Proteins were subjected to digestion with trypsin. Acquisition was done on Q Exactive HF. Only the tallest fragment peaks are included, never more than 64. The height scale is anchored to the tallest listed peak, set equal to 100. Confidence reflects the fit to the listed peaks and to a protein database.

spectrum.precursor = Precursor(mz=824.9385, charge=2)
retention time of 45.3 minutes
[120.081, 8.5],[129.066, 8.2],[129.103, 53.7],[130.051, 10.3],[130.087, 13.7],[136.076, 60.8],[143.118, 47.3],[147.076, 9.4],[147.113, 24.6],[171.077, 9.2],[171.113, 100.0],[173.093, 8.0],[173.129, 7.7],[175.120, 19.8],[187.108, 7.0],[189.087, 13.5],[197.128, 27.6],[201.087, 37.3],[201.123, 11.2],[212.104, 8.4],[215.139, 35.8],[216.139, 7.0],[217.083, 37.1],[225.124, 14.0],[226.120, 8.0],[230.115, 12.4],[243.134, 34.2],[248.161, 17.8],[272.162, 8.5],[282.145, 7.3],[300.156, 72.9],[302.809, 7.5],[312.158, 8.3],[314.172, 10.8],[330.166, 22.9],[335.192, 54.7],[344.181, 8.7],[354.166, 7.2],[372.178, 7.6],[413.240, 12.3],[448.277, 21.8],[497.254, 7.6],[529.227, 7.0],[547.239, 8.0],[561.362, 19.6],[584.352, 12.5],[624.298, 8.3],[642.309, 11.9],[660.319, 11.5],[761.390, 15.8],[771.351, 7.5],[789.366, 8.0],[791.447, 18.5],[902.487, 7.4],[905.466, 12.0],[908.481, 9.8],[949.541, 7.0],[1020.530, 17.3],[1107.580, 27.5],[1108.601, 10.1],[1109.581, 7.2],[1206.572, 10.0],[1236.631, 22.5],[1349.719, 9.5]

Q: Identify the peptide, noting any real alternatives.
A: VAELESTQTELISTK [secure]

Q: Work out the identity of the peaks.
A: y1-H2O = 129.103, y1-NH3 = 130.087, a2 = 143.118, y1 = 147.113, internal ST-H2O = 171.077, b2 = 171.113, internal AE-CO = 173.093, internal IS-CO = 173.129, internal ST = 189.087, internal AE = 201.087, internal IS = 201.123, internal TQ-H2O = 212.104, internal EL-CO = 215.139, internal ES = 217.083, internal EL-H2O = 225.124, internal TQ = 230.115, internal EL = 243.134, y2 = 248.161, a3 = 272.162, b3-H2O = 282.145, b3 = 300.156, internal LES-H2O = 312.158, internal AEL = 314.172, internal LES = 330.166, y3 = 335.192, internal TEL = 344.181, internal ELE-H2O = 354.166, internal ELE = 372.178, b4 = 413.240, y4 = 448.277, y5 = 561.362, y7 = 791.447, y8-NH3 = 902.487, y10 = 1107.580, y11 = 1236.631, y12 = 1349.719